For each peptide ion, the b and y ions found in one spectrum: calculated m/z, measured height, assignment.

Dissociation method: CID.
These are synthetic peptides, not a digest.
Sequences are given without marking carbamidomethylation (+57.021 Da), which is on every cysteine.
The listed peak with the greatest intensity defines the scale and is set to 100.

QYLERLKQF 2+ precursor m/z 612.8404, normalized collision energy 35
268.166 1 y4(2+)
292.129 7 b2
294.145 22 y2
346.216 4 y5(2+)
402.224 2 b6(2+)
405.213 9 b3
410.737 2 y6(2+)
422.240 10 y3
466.272 12 b7(2+)
467.279 4 y7(2+)
530.301 100 b8(2+)
534.256 4 b4
535.324 8 y4
548.811 6 y8(2+)
690.357 4 b5
691.425 18 y5
803.441 14 b6
820.468 14 y6
931.536 63 b7
933.552 33 y7
1059.595 2 b8
1096.615 1 y8

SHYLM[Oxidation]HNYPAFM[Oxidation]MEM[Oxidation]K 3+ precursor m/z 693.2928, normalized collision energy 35
212.099 1 y3(2+)
225.098 14 b2
251.126 1 b4(2+)
294.148 5 y2
324.644 1 b5(2+)
351.137 1 y5(2+)
388.162 11 b3
393.174 4 b6(2+)
424.671 3 y6(2+)
450.195 38 b7(2+)
460.190 1 y7(2+)
501.246 6 b4
508.716 62 y8(2+)
531.727 72 b8(2+)
554.231 3 y4
580.253 12 b9(2+)
590.248 7 y9(2+)
615.772 15 b10(2+)
647.269 6 y10(2+)
648.281 7 b5
701.267 6 y5
715.799 5 y11(2+)
762.824 5 b12(2+)
785.340 8 b6
789.316 5 y12(2+)
845.858 19 y13(2+)
848.335 24 y6
892.865 12 b14(2+)
899.383 6 b7
919.372 21 y7
927.390 88 y14(2+)
966.383 8 b15(2+)
995.920 9 y15(2+)
1016.425 100 y8
1062.446 30 b8
1159.499 1 b9
1179.488 9 y9
1230.536 1 b10
1293.531 2 y10
1377.604 1 b11
1430.590 1 y11
1524.640 1 b12

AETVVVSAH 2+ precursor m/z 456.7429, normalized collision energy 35
156.077 13 y1
201.087 42 b2
207.111 1 y4(2+)
227.114 6 y2
256.645 1 y5(2+)
302.135 19 b3
306.179 1 y6(2+)
314.146 34 y3
356.703 19 y7(2+)
401.203 32 b4
413.214 55 y4
421.224 6 y8(2+)
500.271 25 b5
512.283 88 y5
599.340 27 b6
611.351 30 y6
686.372 8 b7
712.399 100 y7
757.409 5 b8
841.441 1 y8

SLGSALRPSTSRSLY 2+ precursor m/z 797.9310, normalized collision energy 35
258.145 1 b3
295.165 1 y2
343.203 1 b7(2+)
345.177 1 b4
382.197 1 y3
407.209 1 y7(2+)
416.214 3 b5
435.246 1 b9(2+)
455.735 1 y8(2+)
529.285 4 b11(2+)
529.298 4 b6
533.786 2 y9(2+)
538.298 3 y4
590.328 4 y10(2+)
607.336 30 b12(2+)
625.330 7 y5
625.846 7 y11(2+)
650.852 20 b13(2+)
669.362 4 y12(2+)
685.399 38 b7
697.873 8 y13(2+)
707.394 28 b14(2+)
726.378 4 y6
754.415 2 y14(2+)
813.410 2 y7
869.484 3 b9
910.463 100 y8
970.532 4 b10
1057.564 4 b11
1066.564 2 y9
1179.648 1 y10
1213.665 1 b12
1250.685 1 y11
1300.697 1 b13
1337.717 1 y12
1394.739 1 y13
1413.781 1 b14

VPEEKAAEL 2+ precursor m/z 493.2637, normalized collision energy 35
197.128 3 b2
261.145 1 y2
266.160 1 y5(2+)
292.158 1 b5(2+)
326.171 1 b3
332.182 1 y3
363.195 1 b7(2+)
395.203 1 y7(2+)
403.219 1 y4
427.716 6 b8(2+)
443.729 100 y8(2+)
455.214 1 b4
531.314 1 y5
583.309 1 b5
654.346 1 b6
660.356 4 y6
725.383 3 b7
789.399 10 y7
854.425 3 b8
886.452 5 y8

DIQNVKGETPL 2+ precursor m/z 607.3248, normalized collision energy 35
229.118 51 b2
229.155 51 y2
330.202 14 y3
357.177 10 b3
372.219 2 y7(2+)
378.206 1 b7(2+)
429.240 2 y8(2+)
459.245 3 y4
471.220 7 b4
493.251 45 b9(2+)
493.269 45 y9(2+)
516.266 8 y5
541.777 83 b10(2+)
549.811 38 y10(2+)
570.288 30 b5
644.361 21 y6
698.383 7 b6
743.430 9 y7
755.405 3 b7
857.473 15 y8
884.447 23 b8
985.495 100 b9
985.531 100 y9
1082.548 2 b10
1098.615 1 y10

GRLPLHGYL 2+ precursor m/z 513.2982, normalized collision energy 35
214.130 2 b2
245.126 1 y4(2+)
269.179 1 b5(2+)
295.165 5 y2
301.668 1 y5(2+)
327.214 4 b3
337.708 22 b6(2+)
350.195 1 y6(2+)
352.187 11 y3
366.219 67 b7(2+)
424.267 3 b4
447.751 100 b8(2+)
489.246 11 y4
537.351 19 b5
602.330 1 y5
674.410 31 b6
699.382 5 y6
731.431 9 b7
812.466 3 y7
894.494 2 b8

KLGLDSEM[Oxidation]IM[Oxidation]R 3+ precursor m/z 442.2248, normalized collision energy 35
150.108 1 b3(2+)
175.119 15 y1
218.123 11 y3(2+)
242.186 7 b2
264.163 1 b5(2+)
291.641 72 y4(2+)
299.208 3 b3
307.679 2 b6(2+)
322.154 51 y2
356.162 8 y5(2+)
372.200 42 b7(2+)
399.678 26 y6(2+)
412.292 39 b4
435.238 100 y3
445.718 1 b8(2+)
457.191 7 y7(2+)
502.260 22 b9(2+)
513.733 3 y8(2+)
527.319 36 b5
542.244 15 y9(2+)
575.778 26 b10(2+)
582.274 77 y4
598.786 6 y10(2+)
614.351 18 b6
711.316 2 y5
743.393 30 b7
798.348 1 y6
890.429 8 b8
913.375 1 y7
1003.513 1 b9